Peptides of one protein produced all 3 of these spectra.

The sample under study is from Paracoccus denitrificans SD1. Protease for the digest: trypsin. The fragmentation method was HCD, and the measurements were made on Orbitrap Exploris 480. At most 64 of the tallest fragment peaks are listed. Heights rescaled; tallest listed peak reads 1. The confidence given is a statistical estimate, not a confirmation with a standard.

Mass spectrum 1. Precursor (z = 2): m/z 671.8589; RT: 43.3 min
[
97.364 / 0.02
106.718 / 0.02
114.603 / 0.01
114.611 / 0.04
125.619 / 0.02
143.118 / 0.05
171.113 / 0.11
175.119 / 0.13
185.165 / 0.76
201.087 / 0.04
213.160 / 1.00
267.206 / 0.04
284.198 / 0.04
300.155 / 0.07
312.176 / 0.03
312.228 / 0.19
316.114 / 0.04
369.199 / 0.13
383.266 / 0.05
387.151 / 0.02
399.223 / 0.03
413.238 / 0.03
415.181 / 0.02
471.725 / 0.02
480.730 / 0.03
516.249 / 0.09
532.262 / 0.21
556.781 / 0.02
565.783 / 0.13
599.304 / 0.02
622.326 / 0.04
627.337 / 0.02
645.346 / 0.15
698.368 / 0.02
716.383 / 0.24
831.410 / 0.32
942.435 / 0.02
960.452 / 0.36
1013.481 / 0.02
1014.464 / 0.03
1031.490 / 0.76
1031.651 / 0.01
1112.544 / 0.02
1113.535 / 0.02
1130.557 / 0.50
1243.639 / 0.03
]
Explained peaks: y1 +R (175.119); y2 +H (312.176); y3 +G (369.199); y4 +Y (532.262); y5 +L (645.346); y6 +A (716.383); y7 +D (831.410); y8 +E (960.452); y8(2+) (480.730); y9 +A (1031.490); y9(2+) (516.249); y10 +V (1130.557); y10(2+) (565.783); y11 +L (1243.639); y11(2+) (622.326); b2 +VL (213.160); b3 +V (312.228); b4 +A (383.266); b6 +ED (627.337); b7 +A (698.368); y8-18 (942.435); y8-18(2+) (471.725); y9-18 (1013.481); y9-17 (1014.464); y10-18 (1112.544); y10-17 (1113.535); y10-18(2+) (556.781); a2 (185.165); VA-28 internal (143.118); VA internal (171.113); AE internal (201.087); LVA internal (284.198); VAE internal (300.155); AED internal (316.114); AEDA internal (387.151); LVAE internal (413.238); VAED internal (415.181)
Best candidate: VLVAEDALYGHR [firm]

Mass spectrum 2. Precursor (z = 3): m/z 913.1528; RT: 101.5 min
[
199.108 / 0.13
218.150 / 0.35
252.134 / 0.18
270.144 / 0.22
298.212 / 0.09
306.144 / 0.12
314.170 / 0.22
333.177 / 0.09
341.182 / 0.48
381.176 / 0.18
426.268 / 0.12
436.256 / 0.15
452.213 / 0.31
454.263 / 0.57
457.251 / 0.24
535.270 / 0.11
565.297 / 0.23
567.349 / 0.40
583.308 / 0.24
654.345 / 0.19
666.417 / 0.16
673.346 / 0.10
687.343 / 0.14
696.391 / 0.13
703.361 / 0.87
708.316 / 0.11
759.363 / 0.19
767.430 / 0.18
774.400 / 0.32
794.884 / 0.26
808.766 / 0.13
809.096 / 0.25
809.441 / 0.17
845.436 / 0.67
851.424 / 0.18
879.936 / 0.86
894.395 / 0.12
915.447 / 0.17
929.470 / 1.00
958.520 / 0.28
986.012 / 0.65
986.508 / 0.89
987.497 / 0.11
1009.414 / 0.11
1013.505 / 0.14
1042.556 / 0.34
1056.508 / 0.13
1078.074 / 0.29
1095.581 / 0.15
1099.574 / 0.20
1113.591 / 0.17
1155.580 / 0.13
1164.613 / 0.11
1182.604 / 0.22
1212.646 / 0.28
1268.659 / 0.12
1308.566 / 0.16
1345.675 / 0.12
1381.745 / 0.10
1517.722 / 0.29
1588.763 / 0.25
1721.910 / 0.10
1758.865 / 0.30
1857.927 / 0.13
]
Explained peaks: y2 +AK (218.150); y3 +D (333.177); y5 +TT (535.270); y7 +PA (703.361); y8 +A (774.400); y9 +A (845.436); y10 +I (958.520); y11 +H (1095.581); y12 +S (1182.604); y13 +Y (1345.675); y13(2+) (673.346); y15 +GD (1517.722); y15(2+) (759.363); y16 +A (1588.763); y16(2+) (794.884); y17(2+) +L (851.424); y18 +G (1758.865); y18(2+) (879.936); y19 +V (1857.927); y19(2+) (929.470); y20(2+) +I (986.012); y21(2+) +L (1042.556); y22(2+) +A (1078.074); y23(2+) +A (1113.591); y25(2+) +PT (1212.646); y25(3+) (808.766); b3 +LAE (314.170); b6 +PTA (583.308); b7 +A (654.345); b8 +L (767.430); y26-17(2+) (1268.659); b6-18 (565.297); PT internal (199.108); PTA-18 internal (252.134); PTA internal (270.144); ALI internal (298.212); PTAA internal (341.182); PTAAL internal (454.263); PTAALI internal (567.349); y25(3+) M+1 (809.096); y20(2+) M+1 (986.508)
Best candidate: LAEPTAALIVGLAGDYSHIAAPATTDAK [firm]

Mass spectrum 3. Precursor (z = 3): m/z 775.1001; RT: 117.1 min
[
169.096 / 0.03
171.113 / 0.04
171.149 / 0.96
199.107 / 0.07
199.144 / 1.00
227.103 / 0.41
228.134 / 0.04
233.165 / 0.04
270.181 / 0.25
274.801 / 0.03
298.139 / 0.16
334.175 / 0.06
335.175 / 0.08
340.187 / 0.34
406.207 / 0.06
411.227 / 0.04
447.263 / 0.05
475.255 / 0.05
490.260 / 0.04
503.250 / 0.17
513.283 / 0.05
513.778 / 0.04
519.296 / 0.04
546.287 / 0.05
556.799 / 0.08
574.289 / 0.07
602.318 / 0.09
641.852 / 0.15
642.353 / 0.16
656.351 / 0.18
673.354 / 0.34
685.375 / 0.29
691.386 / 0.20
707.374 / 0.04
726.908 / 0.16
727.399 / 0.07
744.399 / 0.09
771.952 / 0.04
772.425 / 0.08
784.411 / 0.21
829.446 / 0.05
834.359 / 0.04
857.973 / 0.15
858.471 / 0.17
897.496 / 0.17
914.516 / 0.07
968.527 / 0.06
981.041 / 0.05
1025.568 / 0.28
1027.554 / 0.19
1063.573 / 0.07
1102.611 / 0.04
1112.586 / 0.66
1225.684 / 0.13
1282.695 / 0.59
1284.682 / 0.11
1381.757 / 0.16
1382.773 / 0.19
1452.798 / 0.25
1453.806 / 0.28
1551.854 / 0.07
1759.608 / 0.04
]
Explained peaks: y3 +GMK (335.175); y4 +A (406.207); y5 +L (519.296); y6 +H (656.351); y7 +Q (784.411); y8 +I (897.496); y9 +A (968.527); y10 +G (1025.568); y10(2+) (513.283); y11 +S (1112.586); y11(2+) (556.799); y12 +I (1225.684); y13 +G (1282.695); y13(2+) (641.852); y14 +V (1381.757); y14(2+) (691.386); y15 +A (1452.798); y15(2+) (726.908); y16 +V (1551.854); y17(2+) +Y (857.973); y18(2+) +L (914.516); y20(2+) +PE (1027.554); y20(3+) (685.375); b2 +VV (199.144); b3 +A (270.181); b7 (772.425); a2 (171.149); AP internal (169.096); VA internal (171.113); PE-28 internal (199.107); PE internal (227.103); AVG internal (228.134); APE internal (298.139); YVA internal (334.175); PEL internal (340.187); APEL internal (411.227); LYVA internal (447.263); PELY internal (503.250); PELYV internal (602.318); PELYVA internal (673.354); y13(2+) M+1 (642.353); y17(2+) M+1 (858.471); y15 M+1 (1453.806)
Best candidate: VVAPELYVAVGISGAIQHLAGMK [firm]

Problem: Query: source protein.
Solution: Electron transfer flavoprotein subunit alpha (etfA, P38974).

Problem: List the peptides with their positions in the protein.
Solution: VLVAEDALYGHR (57-68), LAEPTAALIVGLAGDYSHIAAPATTDAK (69-96), VVAPELYVAVGISGAIQHLAGMK (247-269).

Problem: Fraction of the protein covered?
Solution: The peptides cover 63 of the 308 residues, i.e. 20%.